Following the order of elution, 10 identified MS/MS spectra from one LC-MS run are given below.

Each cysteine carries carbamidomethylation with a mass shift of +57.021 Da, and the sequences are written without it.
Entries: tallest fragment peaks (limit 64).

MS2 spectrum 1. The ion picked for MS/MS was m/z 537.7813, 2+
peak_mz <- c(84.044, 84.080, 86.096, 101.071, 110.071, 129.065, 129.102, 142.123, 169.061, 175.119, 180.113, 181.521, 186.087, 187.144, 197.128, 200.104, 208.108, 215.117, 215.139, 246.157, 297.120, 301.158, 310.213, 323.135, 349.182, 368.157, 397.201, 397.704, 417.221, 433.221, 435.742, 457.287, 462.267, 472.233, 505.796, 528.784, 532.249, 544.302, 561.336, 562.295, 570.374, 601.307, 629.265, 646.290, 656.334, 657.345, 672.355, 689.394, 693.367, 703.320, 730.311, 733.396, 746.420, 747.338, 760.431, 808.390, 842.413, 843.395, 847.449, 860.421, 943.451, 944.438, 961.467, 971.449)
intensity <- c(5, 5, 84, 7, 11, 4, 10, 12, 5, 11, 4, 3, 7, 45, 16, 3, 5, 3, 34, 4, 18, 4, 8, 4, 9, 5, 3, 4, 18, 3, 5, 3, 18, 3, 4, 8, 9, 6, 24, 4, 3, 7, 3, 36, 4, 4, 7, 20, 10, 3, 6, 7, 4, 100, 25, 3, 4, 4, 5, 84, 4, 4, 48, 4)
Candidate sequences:
1. EGQAQVLSSR - confident, 99%
PTMs: none | Elemental formula: C43H75N15O17 | Protein match: PLU-1 family protein (TGME49_253750, S8F7G4) | Residues: 4914-4923 | Organism: Toxoplasma gondii | Measured neutral mass: 1073.548 Da
Fragment annotation: imm L/I 86.096 | y7+ 760.431 | y5+ 561.336 | y6+ 689.394 | b3-H2O+ 297.120 | y4+ 462.267 | y1+ 175.119 | y3+ 349.182 | imm Q 101.071 | b4-H2O+ 368.157 | imm E-H2O 84.044 | b2-H2O+ 169.061 | y8-H2O++ 435.742

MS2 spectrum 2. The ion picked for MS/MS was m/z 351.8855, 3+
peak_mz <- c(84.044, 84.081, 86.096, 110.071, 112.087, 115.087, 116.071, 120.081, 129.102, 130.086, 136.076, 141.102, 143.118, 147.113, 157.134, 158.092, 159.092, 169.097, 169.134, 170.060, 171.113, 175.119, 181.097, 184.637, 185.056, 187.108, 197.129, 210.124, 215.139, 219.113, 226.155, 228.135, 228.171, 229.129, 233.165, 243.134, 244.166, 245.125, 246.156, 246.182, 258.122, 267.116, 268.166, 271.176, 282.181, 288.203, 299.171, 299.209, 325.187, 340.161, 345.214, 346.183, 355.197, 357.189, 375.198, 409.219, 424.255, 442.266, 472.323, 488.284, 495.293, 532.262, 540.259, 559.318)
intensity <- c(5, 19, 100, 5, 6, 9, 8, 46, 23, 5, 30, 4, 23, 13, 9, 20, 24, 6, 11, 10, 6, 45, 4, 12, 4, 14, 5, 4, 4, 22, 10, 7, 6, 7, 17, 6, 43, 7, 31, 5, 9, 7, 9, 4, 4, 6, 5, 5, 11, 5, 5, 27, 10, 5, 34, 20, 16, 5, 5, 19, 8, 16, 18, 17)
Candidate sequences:
1. VKAPVAIEAR - confident, 99%
PTMs: none | Elemental formula: C47H84N14O13 | Protein match: Fms-interacting protein (TGME49_229750, S8GB77) | Residues: 490-499 | Organism: Toxoplasma gondii | Measured neutral mass: 1052.635 Da
Fragment annotation: imm L/I 86.096 | y1+ 175.119 | y3+ 375.198 | y2+ 246.156 | y1-NH3+ 158.092 | imm K-NH3 84.081 | y4+ 488.284 | y5+ 559.318 | internal-APV 268.166 | y2-NH3+ 229.129 | imm R-NH3 112.087 | b2+ 228.171 | imm E-H2O 84.044 | b3+ 299.209 | y3-H2O+ 357.189 | b3-H2O++ 141.102 | b3-NH3+ 282.181

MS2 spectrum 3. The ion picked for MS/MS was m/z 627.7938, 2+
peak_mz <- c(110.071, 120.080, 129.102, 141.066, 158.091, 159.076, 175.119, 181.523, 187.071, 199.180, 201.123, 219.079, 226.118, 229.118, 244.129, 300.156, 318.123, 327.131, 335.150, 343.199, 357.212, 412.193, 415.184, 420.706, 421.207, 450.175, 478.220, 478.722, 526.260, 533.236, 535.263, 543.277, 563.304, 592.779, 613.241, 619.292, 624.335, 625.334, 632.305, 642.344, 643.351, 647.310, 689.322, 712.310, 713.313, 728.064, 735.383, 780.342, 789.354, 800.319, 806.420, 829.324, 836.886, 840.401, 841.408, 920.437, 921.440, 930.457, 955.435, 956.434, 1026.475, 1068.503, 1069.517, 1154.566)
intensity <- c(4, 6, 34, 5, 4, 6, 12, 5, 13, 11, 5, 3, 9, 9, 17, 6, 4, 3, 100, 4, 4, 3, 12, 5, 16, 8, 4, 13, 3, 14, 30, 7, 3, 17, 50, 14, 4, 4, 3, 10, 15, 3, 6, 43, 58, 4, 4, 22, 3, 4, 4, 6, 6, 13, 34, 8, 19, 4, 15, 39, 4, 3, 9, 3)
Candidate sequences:
1. ADLDKVYDCR - confident, 99%
PTMs: only the fixed ones | Elemental formula: C52H83N15O19S | Protein match: 2-oxoglutarate dehydrogenase, mitochondrial (TGME49_244200, S8F732) | Residues: 246-255 | Organism: Toxoplasma gondii | Measured neutral mass: 1253.573 Da
Fragment annotation: y2+ 335.150 | y4+ 613.241 | y5+ 712.310 | internal-DK 244.129 | y7+ 955.435 | y6+ 840.401 | b2+ 187.071 | y1+ 175.119 | b4+ 415.184 | b6+ 642.344 | internal-DL 229.118 | b8+ 920.437 | y3+ 450.175 | b5+ 543.277 | a2+ 159.076 | b3+ 300.156 | internal-DL-CO 201.123 | y6++ 420.706 | y2-NH3+ 318.123 | internal-DKV 343.199 | y7++ 478.220 | internal-LDK 357.212 | y1-NH3+ 158.091 | b6-H2O+ 624.335 | y8+ 1068.503 | y6-NH3++ 412.193

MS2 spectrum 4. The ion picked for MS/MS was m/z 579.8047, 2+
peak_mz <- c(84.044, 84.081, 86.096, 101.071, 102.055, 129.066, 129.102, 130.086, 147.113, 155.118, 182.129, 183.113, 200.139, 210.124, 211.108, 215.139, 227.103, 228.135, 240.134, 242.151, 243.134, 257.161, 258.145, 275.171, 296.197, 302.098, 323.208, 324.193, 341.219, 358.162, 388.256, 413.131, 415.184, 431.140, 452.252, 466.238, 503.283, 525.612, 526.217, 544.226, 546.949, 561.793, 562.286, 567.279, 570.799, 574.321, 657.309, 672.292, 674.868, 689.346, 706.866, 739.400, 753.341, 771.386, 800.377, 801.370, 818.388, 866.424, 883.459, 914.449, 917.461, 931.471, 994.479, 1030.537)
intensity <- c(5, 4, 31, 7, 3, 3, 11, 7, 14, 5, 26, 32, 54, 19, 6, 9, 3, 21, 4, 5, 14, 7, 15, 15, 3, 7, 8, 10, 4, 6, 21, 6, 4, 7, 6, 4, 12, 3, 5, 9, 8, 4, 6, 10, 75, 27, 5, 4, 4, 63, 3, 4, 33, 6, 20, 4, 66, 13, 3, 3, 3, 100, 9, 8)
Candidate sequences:
1. QVLEDADLQK - confident, 99%
PTMs: none | Elemental formula: C49H83N13O19 | Protein match: Chaperonin protein BiP (TGME49_311720, A0A125YJG5) | Residues: 352-361 | Organism: Toxoplasma gondii | Measured neutral mass: 1157.595 Da
Fragment annotation: y8+ 931.471 | p-H2O++ 570.799 | y7+ 818.388 | y6+ 689.346 | a2+ 200.139 | b7-H2O+ 753.341 | imm L/I 86.096 | y5+ 574.321 | b2+ 228.135 | y3+ 388.256 | y7-H2O+ 800.377 | b2-H2O+ 210.124 | y2+ 275.171 | y2-NH3+ 258.145 | internal-LE 243.134 | y1+ 147.113 | b8-H2O+ 866.424 | y4+ 503.283 | y1-H2O+ 129.102 | b5-H2O+ 567.279 | b3-NH3+ 324.193 | b9-H2O+ 994.479 | internal-LE-CO 215.139 | b3-H2O+ 323.208 | y9+ 1030.537 | a1+ 101.071 | y2-H2O+ 257.161 | y1-NH3+ 130.086 | internal-DAD 302.098 | internal-EDAD 431.140 | internal-LED 358.162 | b2-NH3+ 211.108 | b4-H2O+ 452.252 | imm E-H2O 84.044 | internal-LQ 242.151 | y8++ 466.238 | b3+ 341.219 | internal-DADL 415.184 | imm K-NH3 84.081 | y7-NH3+ 801.370 | y8-NH3+ 914.449 | imm E 102.055

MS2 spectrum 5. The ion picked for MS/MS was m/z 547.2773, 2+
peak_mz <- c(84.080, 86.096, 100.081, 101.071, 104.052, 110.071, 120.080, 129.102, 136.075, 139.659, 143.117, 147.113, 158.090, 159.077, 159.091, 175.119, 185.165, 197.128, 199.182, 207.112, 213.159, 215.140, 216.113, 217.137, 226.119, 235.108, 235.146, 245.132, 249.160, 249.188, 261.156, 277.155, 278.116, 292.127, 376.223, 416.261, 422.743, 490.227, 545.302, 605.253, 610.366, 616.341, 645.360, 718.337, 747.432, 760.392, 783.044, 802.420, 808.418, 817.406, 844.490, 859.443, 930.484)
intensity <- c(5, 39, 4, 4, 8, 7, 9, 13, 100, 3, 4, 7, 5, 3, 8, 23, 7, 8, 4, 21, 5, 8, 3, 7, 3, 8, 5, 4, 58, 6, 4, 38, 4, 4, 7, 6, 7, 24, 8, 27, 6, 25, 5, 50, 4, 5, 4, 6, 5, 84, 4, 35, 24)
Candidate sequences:
1. YAGWAELQR - confident, 99%
PTMs: none | Elemental formula: C50H72N14O14 | Protein match: Chorein N-terminal domain-containing protein (TGME49_291180, S8F0C5) | Residues: 1253-1261 | Organism: Toxoplasma gondii | Measured neutral mass: 1092.540 Da
Fragment annotation: imm Y 136.075 | imm L/I 86.096 | y7+ 859.443 | y5+ 616.341 | y8+ 930.484 | y1+ 175.119 | a2+ 207.112 | imm W 159.091 | b2+ 235.108 | y4+ 545.302 | y3+ 416.261 | y6+ 802.420 | y1-NH3+ 158.090 | imm Q 101.071 | b3+ 292.127

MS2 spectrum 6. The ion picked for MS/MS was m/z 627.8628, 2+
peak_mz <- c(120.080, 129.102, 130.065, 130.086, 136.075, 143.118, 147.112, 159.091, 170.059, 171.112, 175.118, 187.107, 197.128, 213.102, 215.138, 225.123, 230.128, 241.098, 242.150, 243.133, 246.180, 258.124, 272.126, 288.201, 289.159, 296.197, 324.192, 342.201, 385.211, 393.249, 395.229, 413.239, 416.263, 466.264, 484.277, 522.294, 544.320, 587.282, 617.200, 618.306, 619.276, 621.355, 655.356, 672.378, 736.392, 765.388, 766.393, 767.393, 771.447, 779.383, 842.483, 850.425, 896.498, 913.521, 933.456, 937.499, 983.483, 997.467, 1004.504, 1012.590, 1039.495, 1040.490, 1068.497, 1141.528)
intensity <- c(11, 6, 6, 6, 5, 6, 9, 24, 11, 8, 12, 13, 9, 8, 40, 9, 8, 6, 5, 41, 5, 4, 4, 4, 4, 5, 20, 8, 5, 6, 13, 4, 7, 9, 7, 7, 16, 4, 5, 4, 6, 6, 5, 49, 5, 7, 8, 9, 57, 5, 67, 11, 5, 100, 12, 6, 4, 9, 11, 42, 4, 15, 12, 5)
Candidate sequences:
1. ELVAAVQQQLR - confident, 99%
PTMs: none | Elemental formula: C54H95N17O17 | Protein match: Uncharacterized protein (TGME49_254570, S8GSZ6) | Residues: 655-665 | Organism: Toxoplasma gondii | Measured neutral mass: 1253.711 Da
Fragment annotation: y8+ 913.521 | y7+ 842.483 | y6+ 771.447 | y5+ 672.378 | y9+ 1012.590 | b2+ 243.133 | a2+ 215.138 | b3-H2O+ 324.192 | y4+ 544.320 | b4-H2O+ 395.229 | y1+ 175.118 | b2-H2O+ 225.123 | b5-H2O+ 466.264 | b3+ 342.201 | internal-VA 171.112 | y3+ 416.263 | b5+ 484.277 | internal-VA-CO 143.118 | internal-QL 242.150 | y5-NH3+ 655.356 | y8-NH3+ 896.498 | y2+ 288.201 | b4+ 413.239
Another precursor seems to contribute: WAM(ox)NDVEFVK [z=2] - y1+ 147.112 | y2+ 246.180 | b2+ 258.124 | y3+ 393.249 | y4+ 522.294 | y6+ 736.392 | y7+ 850.425 | y8+ 997.467 | y9+ 1068.497

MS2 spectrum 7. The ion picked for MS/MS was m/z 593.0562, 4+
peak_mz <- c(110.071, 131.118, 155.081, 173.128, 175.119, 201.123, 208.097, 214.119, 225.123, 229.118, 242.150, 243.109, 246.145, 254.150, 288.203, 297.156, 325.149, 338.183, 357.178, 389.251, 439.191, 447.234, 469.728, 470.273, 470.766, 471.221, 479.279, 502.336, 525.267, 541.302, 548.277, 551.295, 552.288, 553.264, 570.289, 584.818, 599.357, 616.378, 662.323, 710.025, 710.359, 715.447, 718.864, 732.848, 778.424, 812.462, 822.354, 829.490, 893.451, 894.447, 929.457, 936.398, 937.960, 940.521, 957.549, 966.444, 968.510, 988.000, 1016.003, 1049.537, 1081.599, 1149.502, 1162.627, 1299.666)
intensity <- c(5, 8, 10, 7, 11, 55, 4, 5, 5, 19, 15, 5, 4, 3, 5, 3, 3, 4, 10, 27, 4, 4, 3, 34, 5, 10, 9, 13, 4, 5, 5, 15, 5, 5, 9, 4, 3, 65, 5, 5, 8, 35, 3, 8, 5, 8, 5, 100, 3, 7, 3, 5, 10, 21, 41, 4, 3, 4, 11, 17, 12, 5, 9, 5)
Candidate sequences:
1. LQPGVSSYTHHIGVDNLNVYR - confident, 99%
PTMs: none | Elemental formula: C105H161N31O32 | Protein match: Thioredoxin domain-containing protein (TGME49_201800, A0A125YM53) | Residues: 241-261 | Organism: Toxoplasma gondii | Measured neutral mass: 2368.196 Da
Fragment annotation: y9+ 1049.537 | b2+ 242.150 | y4+ 551.295 | y18++ 1016.003 | y1+ 175.119 | y16++ 937.960 | y10+ 1162.627 | y12-NH3++ 710.359 | y15++ 894.447 | y6+ 778.424 | y19+++ 710.025 | y11+ 1299.666 | b2-NH3+ 225.123 | imm H 110.071 | y7++ 447.234 | y2+ 338.183 | y9++ 525.267 | y7+ 893.451 | y12++ 718.864 | y16-NH3++ 929.457

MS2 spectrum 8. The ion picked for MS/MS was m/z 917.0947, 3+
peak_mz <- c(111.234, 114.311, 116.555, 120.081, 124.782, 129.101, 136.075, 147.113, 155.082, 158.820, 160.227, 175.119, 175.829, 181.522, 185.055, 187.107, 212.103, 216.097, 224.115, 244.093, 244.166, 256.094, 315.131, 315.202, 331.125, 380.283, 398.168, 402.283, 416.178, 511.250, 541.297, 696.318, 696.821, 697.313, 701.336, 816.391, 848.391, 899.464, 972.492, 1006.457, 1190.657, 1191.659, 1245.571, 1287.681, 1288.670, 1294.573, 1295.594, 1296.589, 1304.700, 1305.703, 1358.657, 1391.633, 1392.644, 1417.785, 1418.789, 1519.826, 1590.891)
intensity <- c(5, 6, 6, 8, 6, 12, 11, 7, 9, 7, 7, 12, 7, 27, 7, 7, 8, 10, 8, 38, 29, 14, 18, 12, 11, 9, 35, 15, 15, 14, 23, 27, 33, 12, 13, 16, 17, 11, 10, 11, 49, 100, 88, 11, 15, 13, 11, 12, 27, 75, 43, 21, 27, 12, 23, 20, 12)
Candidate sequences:
1. DSAGVSRPSSSVDLPGGSSSAFCPEAPK - fairly confident, 90%
PTMs: only the fixed ones | Elemental formula: C114H181N33O44S | Protein match: Histone acetyltransferase TAF1/250 (TGME49_276180, S8FAV8) | Residues: 892-919 | Organism: Toxoplasma gondii | Measured neutral mass: 2748.262 Da
Fragment annotation: b13+ 1245.571 | b14+ 1358.657 | y14++ isotope 696.821 | y2+ 244.166 | y14+ isotope 1392.644 | y14++ 696.318 | y5+ 541.297 | y14+ 1391.633 | y7+ 848.391 | b3-H2O+ 256.094 | y6+ 701.336 | y13+ 1294.573 | y1-H2O+ 129.101 | y3+ 315.202 | y9+ 1006.457 | b4+ 331.125 | internal-SAG 216.097 | imm F 120.081 | internal-PGG 212.103 | y1+ 147.113 | b2-H2O+ 185.055
Another precursor seems to contribute: NEATINPTNTLFDVKR [z=2] - y1+ 175.119 | b2+ 244.093 | b3+ 315.131 | y3+ 402.283 | b4+ 416.178 | y10+ 1190.657 | y11+ 1304.700 | y12+ 1417.785

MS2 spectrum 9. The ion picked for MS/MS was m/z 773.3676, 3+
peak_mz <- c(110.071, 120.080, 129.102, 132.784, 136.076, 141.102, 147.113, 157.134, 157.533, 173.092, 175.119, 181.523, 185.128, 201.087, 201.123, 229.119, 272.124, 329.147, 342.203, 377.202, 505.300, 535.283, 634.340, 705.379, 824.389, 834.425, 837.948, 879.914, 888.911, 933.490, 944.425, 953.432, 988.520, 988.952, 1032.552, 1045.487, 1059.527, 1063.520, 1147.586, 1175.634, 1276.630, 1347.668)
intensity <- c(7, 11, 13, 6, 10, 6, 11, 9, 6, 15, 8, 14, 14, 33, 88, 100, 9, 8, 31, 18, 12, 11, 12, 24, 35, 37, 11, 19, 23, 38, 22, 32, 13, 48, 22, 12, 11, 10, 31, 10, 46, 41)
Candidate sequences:
1. DLLAEEGDQAEDVVEAEKTEK - confident, 99%
PTMs: none | Elemental formula: C96H156N24O42 | Protein match: Nucleolar protein 9 (TGME49_266400, S8EZ45) | Residues: 775-795 | Organism: Toxoplasma gondii | Measured neutral mass: 2317.081 Da
Fragment annotation: b2+ 229.119 | a2+ 201.123 | y18++ 988.952 | y11+ 1276.630 | y12+ 1347.668 | y8+ 933.490 | y7+ 834.425 | y15++ 824.389 | internal-AE 201.087 | y17++ 953.432 | b3+ 342.203 | y10+ 1147.586 | y6+ 705.379 | y16++ 888.911 | y17-H2O++ 944.425 | y9+ 1032.552 | y16-H2O++ 879.914 | y3+ 377.202 | internal-AE-CO 173.092 | internal-LA 185.128 | y1-H2O+ 129.102 | y19++ 1045.487 | y4+ 505.300 | y5+ 634.340 | y1+ 147.113 | internal-LA-CO 157.134 | internal-QAE 329.147

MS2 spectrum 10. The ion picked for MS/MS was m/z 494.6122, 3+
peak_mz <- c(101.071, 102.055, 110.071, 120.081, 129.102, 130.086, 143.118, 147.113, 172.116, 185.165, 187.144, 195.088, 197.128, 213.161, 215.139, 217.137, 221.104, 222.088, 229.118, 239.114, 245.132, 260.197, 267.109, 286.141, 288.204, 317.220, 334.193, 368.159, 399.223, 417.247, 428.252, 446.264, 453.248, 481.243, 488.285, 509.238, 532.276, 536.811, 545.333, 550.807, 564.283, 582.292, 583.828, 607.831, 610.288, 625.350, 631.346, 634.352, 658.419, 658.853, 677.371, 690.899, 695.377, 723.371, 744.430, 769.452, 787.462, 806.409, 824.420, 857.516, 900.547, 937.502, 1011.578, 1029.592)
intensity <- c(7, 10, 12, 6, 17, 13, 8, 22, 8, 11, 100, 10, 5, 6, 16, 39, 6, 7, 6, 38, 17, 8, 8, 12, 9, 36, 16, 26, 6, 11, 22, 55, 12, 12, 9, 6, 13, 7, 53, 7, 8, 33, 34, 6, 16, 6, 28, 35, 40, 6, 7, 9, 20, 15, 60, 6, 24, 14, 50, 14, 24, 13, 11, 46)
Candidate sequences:
1. TLTHELELVEGLK - confident, 99%
PTMs: none | Elemental formula: C66H112N16O22 | Protein match: Heat shock protein HSP60 (HSP60, A0A125YNH2) | Residues: 204-216 | Organism: Toxoplasma gondii | Measured neutral mass: 1480.815 Da
Fragment annotation: a2+ 187.144 | y4+ 446.264 | y5+ 545.333 | b7+ 824.420 | y9+ 1029.592 | y6+ 658.419 | internal-TH 239.114 | y3+ 317.220 | y11++ 634.352 | y10++ 583.828 | b5+ 582.292 | internal-THE 368.159 | y8+ 900.547 | y7+ 787.462 | y1+ 147.113 | y4-H2O+ 428.252 | b6+ 695.377 | y1-H2O+ 129.102 | b2+ 215.139 | b7-H2O+ 806.409 | b8+ 937.502 | y1-NH3+ 130.086 | imm H 110.071 | b4+ 453.248 | internal-VEG 286.141 | internal-LTHE 481.243 | internal-LV-CO 185.165 | y9-H2O+ 1011.578 | imm E 102.055 | y12++ 690.899 | b5-H2O+ 564.283 | y2+ 260.197 | internal-HE 267.109 | b6-H2O+ 677.371 | y11-H2O++ 625.350 | internal-TH-H2O 221.104 | y7-H2O+ 769.452 | internal-LV 213.161 | internal-HELE 509.238 | internal-VE 229.118 | b2-H2O+ 197.128

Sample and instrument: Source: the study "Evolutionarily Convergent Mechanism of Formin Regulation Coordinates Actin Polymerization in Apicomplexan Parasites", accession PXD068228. Organism of origin: Toxoplasma gondii ME49. Experimental condition: strain: ME49; extract: in-gel tryptic digest. Proteins were proteolysed with trypsin. Spectra were acquired on Orbitrap Eclipse.